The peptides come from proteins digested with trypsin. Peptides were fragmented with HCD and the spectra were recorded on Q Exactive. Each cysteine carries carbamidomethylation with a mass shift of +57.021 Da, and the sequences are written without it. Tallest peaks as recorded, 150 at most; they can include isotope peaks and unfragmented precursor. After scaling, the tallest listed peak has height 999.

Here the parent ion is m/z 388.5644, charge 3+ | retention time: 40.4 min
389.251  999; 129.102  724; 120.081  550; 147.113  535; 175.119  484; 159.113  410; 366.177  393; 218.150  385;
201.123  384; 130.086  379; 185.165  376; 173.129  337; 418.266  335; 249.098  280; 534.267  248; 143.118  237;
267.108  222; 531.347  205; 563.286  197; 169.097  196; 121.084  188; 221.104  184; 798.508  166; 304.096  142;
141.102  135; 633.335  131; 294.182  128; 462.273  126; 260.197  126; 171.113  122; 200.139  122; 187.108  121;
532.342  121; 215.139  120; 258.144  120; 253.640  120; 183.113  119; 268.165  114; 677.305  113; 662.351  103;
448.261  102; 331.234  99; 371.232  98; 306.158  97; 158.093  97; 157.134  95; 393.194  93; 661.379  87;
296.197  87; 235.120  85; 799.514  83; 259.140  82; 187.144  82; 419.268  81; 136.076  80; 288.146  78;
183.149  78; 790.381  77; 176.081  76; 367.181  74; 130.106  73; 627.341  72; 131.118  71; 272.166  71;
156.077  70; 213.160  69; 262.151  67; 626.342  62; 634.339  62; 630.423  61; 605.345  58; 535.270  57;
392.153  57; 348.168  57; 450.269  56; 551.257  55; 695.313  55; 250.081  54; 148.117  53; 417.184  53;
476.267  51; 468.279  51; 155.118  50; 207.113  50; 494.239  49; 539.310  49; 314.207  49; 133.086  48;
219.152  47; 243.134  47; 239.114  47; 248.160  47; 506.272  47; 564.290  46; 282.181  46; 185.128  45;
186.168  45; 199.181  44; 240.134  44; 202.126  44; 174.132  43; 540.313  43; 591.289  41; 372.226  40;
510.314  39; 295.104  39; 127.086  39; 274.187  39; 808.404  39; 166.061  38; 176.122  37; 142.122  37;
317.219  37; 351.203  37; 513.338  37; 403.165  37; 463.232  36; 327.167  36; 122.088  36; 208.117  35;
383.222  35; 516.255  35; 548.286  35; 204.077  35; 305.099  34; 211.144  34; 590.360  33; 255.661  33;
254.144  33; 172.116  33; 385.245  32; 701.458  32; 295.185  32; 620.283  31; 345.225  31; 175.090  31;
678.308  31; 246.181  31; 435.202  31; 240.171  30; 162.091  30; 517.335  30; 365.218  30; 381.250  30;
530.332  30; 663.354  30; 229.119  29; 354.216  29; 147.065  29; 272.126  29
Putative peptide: VEHPAVLSLAK
Match confidence: very strong
Modifications: none
Elemental formula: C53H90N14O15
Share of listed intensity explained: 34%
Backbone bonds with an ion: 9 of 10
Assigned peaks: 129.102 y(1)-H2O; 130.086 y(1)-NH3; 130.106 y(1)-H2O M+1; 147.113 y(1); 148.117 y(1) M+1; 200.139 y(2)-H2O; 201.123 a(2); 202.126 a(2) M+1; 218.150 y(2); 219.152 y(2) M+1; 229.119 b(2); 268.165 int(PAV); 306.158 int(HPA); 314.207 y(3)-NH3; 331.234 y(3); 348.168 b(3)-H2O; 366.177 b(3); 367.181 b(3) M+1; 371.232 int(AVLS); 381.250 int(PAVL); 385.245 int(LSLA); 418.266 y(4); 419.268 y(4) M+1; 435.202 int(EHPA); 463.232 b(4); 468.279 int(PAVLS); 506.272 a(5); 513.338 y(5)-H2O; 516.255 b(5)-H2O; 531.347 y(5); 534.267 b(5); 535.270 b(5) M+1; 630.423 y(6); 633.335 b(6); 634.339 b(6) M+1; 701.458 y(7); 798.508 y(8); 799.514 y(8) M+1